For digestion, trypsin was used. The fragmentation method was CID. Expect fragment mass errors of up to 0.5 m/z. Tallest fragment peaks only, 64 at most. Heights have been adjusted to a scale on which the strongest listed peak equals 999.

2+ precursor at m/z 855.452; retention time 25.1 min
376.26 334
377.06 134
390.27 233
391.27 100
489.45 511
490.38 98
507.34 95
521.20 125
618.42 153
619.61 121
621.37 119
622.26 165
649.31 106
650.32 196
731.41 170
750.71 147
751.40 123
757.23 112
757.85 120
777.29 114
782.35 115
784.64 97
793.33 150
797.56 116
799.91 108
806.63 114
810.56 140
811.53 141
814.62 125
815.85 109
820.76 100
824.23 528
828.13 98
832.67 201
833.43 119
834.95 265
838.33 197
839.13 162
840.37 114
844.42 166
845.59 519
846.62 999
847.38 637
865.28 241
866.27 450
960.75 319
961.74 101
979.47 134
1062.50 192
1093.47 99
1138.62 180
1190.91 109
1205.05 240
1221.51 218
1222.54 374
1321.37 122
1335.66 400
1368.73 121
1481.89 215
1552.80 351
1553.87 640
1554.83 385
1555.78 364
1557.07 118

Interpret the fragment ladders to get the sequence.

The neutral mass of the precursor (m/z 855.452, 2+) is 1708.889 Da.

y series read C-terminus first; origin at water plus a proton (19.018):
y1 376.26: +357.24 = K(+229.16)
y2 489.45: +113.19 = L/I
y3 618.42: +128.97 = E
y4 731.41: +112.99 = L/I
y5 845.59: +114.18 = N
y6 960.75: +115.16 = D
The last y ion falls 749.15 short of MH+, which corresponds to a gap that could be K(+229.16) + Y, after taking off the terminal +229.16

In the b series, reading runs from the N-terminus and begins at a proton (1.007):
b1 390.27: +389.26 = C(+57.02) with the terminal +229.16
b2 521.20: +130.93 = M
b3 649.31: +128.11 = Q
b5 865.28: +215.97 = a gap that could be D + T, or E + S
b6 979.47: +114.19 = N
b8 1221.51: +242.04 = a gap that could be E + L/I, or N + Q
MH+ - H2O - last b ion: 470.38 = a gap that could be K(+229.16) + L/I

b 649.31 plus y 960.75 differs from the neutral mass plus two protons by 100.84 = T

The match is (+229.16)-C(+57.02)MQTDNLELK(+229.16) (calculated mass 1708.889 Da). Caveat: nothing in these steps tells L from I.

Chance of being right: 99%
Annotated peaks:
y1	376.26
b1	390.27
y2	489.45
y2 M+1	490.38
b2	521.20
y3	618.42
a3	621.37
b3	649.31
y4	731.41
y5	845.59
precursor-H2O²⁺	846.62
b5	865.28
y6	960.75
y6 M+1	961.74
b6	979.47
b8	1221.51